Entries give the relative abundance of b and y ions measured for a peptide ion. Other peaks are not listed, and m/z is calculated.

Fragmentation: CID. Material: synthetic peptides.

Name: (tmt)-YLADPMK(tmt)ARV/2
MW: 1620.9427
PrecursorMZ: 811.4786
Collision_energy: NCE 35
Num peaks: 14
393.23 6 b1+
465.79 17 y6++
506.32 6 b2+
577.35 5 b3+
639.37 1 b7++
674.89 1 b8++
692.38 99 b4+
702.48 1 y4+
752.94 16 b9++
789.43 3 b5+
930.58 100 y6+
1045.60 3 y7+
1116.64 4 y8+
1229.72 4 y9+

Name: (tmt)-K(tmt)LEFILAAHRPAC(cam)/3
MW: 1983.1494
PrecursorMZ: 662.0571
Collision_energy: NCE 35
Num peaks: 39
250.09 2 y2+
294.22 7 b1++
320.65 4 y5++
347.14 7 y3+
350.76 5 b2++
356.17 2 y6++
391.69 4 y7++
415.28 56 b3++
448.23 5 y8++
488.82 44 b4++
503.24 13 y4+
504.77 4 y9++
545.36 90 b5++
578.31 6 y10++
587.43 22 b1+
601.90 63 b6++
637.42 47 b7++
640.30 100 y5+
642.83 27 y11++
672.94 13 b8++
699.37 6 y12++
700.51 4 b2+
711.34 27 y6+
741.47 15 b9++
782.37 47 y7+
819.52 28 b10++
829.55 9 b3+
868.04 5 b11++
895.46 34 y8+
903.56 14 b12++
976.62 6 b4+
1008.54 10 y9+
1089.71 4 b5+
1155.61 11 y10+
1202.79 2 b6+
1273.83 2 b7+
1284.65 2 y11+
1344.87 3 b8+
1397.74 2 y12+

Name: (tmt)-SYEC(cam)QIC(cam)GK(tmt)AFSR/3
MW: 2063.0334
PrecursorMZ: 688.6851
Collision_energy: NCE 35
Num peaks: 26
262.15 3 y2+
317.20 14 b1+
409.22 11 y3+
419.26 3 y5++
447.77 9 y6++
480.26 25 y4+
527.79 21 y7++
584.33 27 y8++
609.31 70 b3+
648.36 19 y9++
728.37 59 y10++
769.34 12 b4+
792.89 51 y11++
828.42 33 b10++
837.51 3 y5+
874.43 43 y12++
894.54 13 y6+
897.40 35 b5+
901.95 14 b11++
945.47 100 b12++
1010.48 20 b6+
1054.57 19 y7+
1167.65 7 y8+
1170.51 5 b7+
1295.71 2 y9+
1455.74 1 y10+

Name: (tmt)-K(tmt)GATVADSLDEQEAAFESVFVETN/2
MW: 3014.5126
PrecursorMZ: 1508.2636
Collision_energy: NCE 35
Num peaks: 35
587.43 13 b1+
609.29 2 y5+
644.45 3 b2+
715.49 5 b3+
816.53 7 b4+
837.46 8 b12++
901.98 31 b13++
915.60 15 b5+
924.43 2 y8+
937.50 29 b14++
973.02 47 b15++
986.64 13 b6+
1046.55 36 b16++
1071.50 3 y9+
1101.67 100 b7+
1111.07 71 b17++
1142.54 2 y10+
1154.59 46 b18++
1188.70 6 b8+
1204.12 38 b19++
1213.57 1 y11+
1277.66 86 b20++
1301.78 14 b9+
1327.19 37 b21++
1342.62 2 y12+
1391.71 58 b22++
1416.81 59 b10+
1442.24 14 b23++
1470.67 2 y13+
1545.85 15 b11+
1673.91 12 b12+
1802.95 20 b13+
1873.99 21 b14+
1914.86 2 y17+
1945.03 24 b15+

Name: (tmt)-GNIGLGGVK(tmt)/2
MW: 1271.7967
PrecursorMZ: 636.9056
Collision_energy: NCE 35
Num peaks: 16
287.19 11 b1+
376.28 51 y1+
401.23 51 b2+
475.34 10 y2+
514.32 39 b3+
532.37 23 y3+
571.34 41 b4+
589.39 75 y4+
684.42 44 b5+
702.47 23 y5+
741.45 22 b6+
759.49 100 y6+
798.47 24 b7+
872.58 24 y7+
897.54 32 b8+
986.62 11 y8+

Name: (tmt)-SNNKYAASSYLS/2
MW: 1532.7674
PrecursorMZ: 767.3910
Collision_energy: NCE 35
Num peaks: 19
382.20 2 y3+
469.23 2 y4+
489.76 1 b7++
533.28 1 b8++
556.26 3 y5+
576.80 5 b9++
609.29 1 y11++
627.30 8 y6+
658.33 40 b10++
673.38 5 b4+
698.34 18 y7+
714.87 100 b11++
836.45 6 b5+
861.40 3 y8+
907.48 9 b6+
978.52 13 b7+
1065.55 6 b8+
1152.58 5 b9+
1315.65 2 b10+

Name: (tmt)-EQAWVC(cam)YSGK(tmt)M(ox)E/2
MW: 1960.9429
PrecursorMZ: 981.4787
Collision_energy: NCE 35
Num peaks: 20
359.21 24 b1+
487.27 31 b2+
558.31 45 b3+
702.83 10 y9++
709.38 24 y4+
744.39 66 b4+
796.41 31 y5+
834.43 76 b10++
843.46 100 b5+
907.95 93 b11++
959.47 28 y6+
1003.49 24 b6+
1119.50 59 y7+
1166.55 17 b7+
1218.57 52 y8+
1253.58 24 b8+
1310.60 10 b9+
1404.65 31 y9+
1475.69 24 y10+
1603.74 21 y11+

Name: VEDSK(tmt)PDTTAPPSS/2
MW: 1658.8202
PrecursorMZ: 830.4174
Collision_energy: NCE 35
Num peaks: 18
290.13 4 y3+
387.19 59 y4+
458.22 4 y5+
637.33 2 b10++
658.85 3 y11++
660.32 2 y7+
685.85 9 b11++
716.36 2 y12++
734.38 5 b12++
777.90 21 b13++
780.88 1 y13++
788.44 14 b5+
872.40 8 y9+
1000.51 2 b7+
1101.56 2 b8+
1202.61 7 b9+
1229.66 1 y10+
1273.65 100 b10+

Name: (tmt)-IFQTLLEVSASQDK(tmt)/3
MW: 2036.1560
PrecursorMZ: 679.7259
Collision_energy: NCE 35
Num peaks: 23
353.70 3 y4++
376.28 48 y1+
432.73 3 y6++
482.27 4 y7++
490.32 15 b2+
491.30 100 y2+
546.79 3 y8++
603.33 7 y9++
618.38 5 b3+
619.36 44 y3+
659.87 5 y10++
706.39 69 y4+
719.43 4 b4+
774.43 13 y12++
777.43 23 y5+
832.51 28 b5+
847.96 7 y13++
864.46 23 y6+
945.60 20 b6+
963.53 3 y7+
1074.64 21 b7+
1173.71 19 b8+
1260.74 4 b9+